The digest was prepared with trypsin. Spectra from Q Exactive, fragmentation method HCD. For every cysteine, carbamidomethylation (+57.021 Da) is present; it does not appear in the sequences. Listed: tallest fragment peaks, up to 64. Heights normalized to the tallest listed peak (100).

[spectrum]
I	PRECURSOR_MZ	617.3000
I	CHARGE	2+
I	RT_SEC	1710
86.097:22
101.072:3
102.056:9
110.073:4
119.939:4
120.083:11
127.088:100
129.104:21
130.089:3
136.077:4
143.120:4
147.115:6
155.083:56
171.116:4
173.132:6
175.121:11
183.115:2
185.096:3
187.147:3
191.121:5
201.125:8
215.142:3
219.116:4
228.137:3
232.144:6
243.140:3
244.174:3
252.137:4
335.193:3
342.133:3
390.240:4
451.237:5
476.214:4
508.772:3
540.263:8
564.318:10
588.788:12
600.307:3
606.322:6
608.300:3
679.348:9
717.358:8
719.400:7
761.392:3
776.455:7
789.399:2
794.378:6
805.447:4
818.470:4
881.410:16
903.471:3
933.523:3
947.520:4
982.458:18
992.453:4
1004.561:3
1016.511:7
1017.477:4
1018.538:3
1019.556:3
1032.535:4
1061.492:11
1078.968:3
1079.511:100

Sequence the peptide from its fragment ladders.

Precursor m/z = 617.3000, charge = 2+, neutral mass = 1232.585 Da.

Series: y; read from: C-terminus; start: water plus a proton (19.018):
y1 175.121: +156.103 = R
y3 451.237: +276.116 = tentatively E + F, order unknown
y4 564.318: +113.081 = L/I
y5 679.348: +115.030 = D
y6 794.378: +115.030 = D
y7 881.410: +87.032 = S
y8 982.458: +101.048 = T
y9 1079.511: +97.053 = P
Whole peptide (MH+) minus the last y ion: 154.08 = tentatively G + P, order unknown

b ladder as read from the N-terminus, with a proton (1.007) as the base:
b2 155.083: +154.076 = tentatively G + P, order unknown
b3 252.137: +97.054 = P

The steps fix [154.076 Da]PTSDDL[276.116 Da]R, where a mass stands for residues that they leave open. Each L may be isoleucine.

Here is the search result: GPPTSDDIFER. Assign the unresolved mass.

GP accounts for the 154.076 gap (calc. 154.074).
FE accounts for the 276.116 gap (calc. 276.111).
Total: 1232.567 Da calculated, 1232.585 Da from the precursor.

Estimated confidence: 0.99
Matched peaks: imm. L/I at 86.097, imm. E at 102.056, imm. F at 120.083, a2 at 127.088, b2 at 155.083, y1 at 175.121, b3 at 252.137, y3 at 451.237, y9^2+ at 540.263, y4 at 564.318, y10^2+ at 588.788, y5 at 679.348, y6 at 794.378, y7 at 881.410, y8 at 982.458, y9-H2O at 1061.492, y9 at 1079.511